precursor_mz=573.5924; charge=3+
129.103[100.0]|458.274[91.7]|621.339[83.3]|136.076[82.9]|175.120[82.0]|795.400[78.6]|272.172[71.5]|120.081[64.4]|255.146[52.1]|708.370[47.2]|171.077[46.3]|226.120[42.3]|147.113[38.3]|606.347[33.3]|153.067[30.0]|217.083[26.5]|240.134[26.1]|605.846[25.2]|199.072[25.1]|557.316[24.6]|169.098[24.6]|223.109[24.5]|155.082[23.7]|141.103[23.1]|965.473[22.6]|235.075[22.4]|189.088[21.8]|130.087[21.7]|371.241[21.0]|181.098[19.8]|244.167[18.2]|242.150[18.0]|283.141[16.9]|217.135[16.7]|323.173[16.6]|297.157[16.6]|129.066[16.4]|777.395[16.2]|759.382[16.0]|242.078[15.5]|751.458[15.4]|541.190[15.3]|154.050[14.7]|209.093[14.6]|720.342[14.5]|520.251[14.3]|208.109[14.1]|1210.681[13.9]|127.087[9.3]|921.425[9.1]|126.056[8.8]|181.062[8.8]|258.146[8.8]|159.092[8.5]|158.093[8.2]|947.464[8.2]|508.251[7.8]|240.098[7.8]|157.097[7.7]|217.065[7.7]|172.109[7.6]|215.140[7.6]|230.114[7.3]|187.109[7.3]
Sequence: ESTDSGLSM[Oxidation]SSYSVPR
Confidence: confident
PTMs: oxidation on M9 | Molecular formula: C69H111N19O30S | Calculated monoisotopic mass: 1717.7465 Da | Explained intensity: 48% | Bond coverage: 8 of 15 | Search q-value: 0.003 | Source protein: Transcriptional coactivator YAP1 (YAP1, P46937) | Taxon: Homo sapiens | Observed mass: 1717.755 Da | Termini: one end was not made by the enzyme | Stretches of unproven order: E1-S2, T3-M9
Peak identities:
175.120: y1 +R
272.172: y2 +P
371.241: y3 +V
458.274: y4 +S
621.339: y5 +Y
708.370: y6 +S
795.400: y7 +S
217.083: b2 +ES
158.093: y1-NH3
255.146: y2-NH3
777.395: y7-H2O
965.473: y9-CH4SO
199.072: b2-H2O
189.088: a2
169.098: internal SV-H2O
187.109: internal SV
217.065: internal SM[Oxidation]-H2O
235.075: internal SM[Oxidation]
240.134: internal SGL-H2O
258.146: internal SGL
136.076: immonium Y

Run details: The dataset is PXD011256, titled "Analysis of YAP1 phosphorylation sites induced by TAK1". Sample source (organism): Homo sapiens. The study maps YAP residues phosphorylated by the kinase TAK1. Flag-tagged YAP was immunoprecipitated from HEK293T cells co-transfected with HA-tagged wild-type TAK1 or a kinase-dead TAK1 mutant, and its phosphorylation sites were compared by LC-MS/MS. Experimental condition: strain: HEK293T; material: cells; genotype: Flag-YAP with HA-TAK1 kinase-dead overexpression; extract: anti-Flag immunoprecipitate (YAP). The proteins had been digested by trypsin. The peptide ions were fragmented by HCD; the mass spectrometer was LTQ Orbitrap Elite.